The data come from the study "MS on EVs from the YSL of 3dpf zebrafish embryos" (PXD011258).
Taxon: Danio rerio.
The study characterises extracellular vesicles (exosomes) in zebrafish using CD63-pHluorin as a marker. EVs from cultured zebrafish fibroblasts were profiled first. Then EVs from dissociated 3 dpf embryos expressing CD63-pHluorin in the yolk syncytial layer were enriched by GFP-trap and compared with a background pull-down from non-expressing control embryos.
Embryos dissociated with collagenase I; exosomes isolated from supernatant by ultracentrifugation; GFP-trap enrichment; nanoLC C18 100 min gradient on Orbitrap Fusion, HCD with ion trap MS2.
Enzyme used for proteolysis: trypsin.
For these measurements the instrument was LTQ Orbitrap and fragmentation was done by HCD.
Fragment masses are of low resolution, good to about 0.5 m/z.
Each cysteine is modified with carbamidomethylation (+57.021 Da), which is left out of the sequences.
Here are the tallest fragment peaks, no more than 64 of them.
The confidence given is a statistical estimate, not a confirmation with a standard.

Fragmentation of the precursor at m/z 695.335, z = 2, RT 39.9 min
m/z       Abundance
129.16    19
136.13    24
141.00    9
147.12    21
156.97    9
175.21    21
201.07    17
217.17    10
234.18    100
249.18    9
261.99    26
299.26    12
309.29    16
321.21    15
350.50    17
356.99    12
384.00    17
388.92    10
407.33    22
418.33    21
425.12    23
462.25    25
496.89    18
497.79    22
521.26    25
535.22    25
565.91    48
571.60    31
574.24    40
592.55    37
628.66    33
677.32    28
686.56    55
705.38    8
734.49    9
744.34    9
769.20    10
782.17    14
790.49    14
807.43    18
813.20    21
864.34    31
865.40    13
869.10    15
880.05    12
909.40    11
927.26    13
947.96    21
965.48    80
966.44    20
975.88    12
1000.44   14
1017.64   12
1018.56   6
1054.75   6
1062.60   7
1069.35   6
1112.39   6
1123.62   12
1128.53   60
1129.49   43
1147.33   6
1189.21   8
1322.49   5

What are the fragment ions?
[(129.16, "y1-H2O"), (136.13, "Imm-Y"), (147.12, "y1"), (217.17, "y2-NH3"), (234.18, "y2 or a2"), (261.99, "b2"), (321.21, "y3"), (425.12, "b3"), (521.26, "y5"), (686.56, "p-H2O^2"), (807.43, "y8"), (864.34, "y9"), (865.40, "y9 13C"), (965.48, "y10"), (966.44, "y10 13C"), (1069.35, "b10"), (1128.53, "y11"), (1129.49, "y11 13C")]

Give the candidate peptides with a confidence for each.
{"NFYTGASQTVSSK": "confident"}

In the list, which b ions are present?
b2, b3 and b10.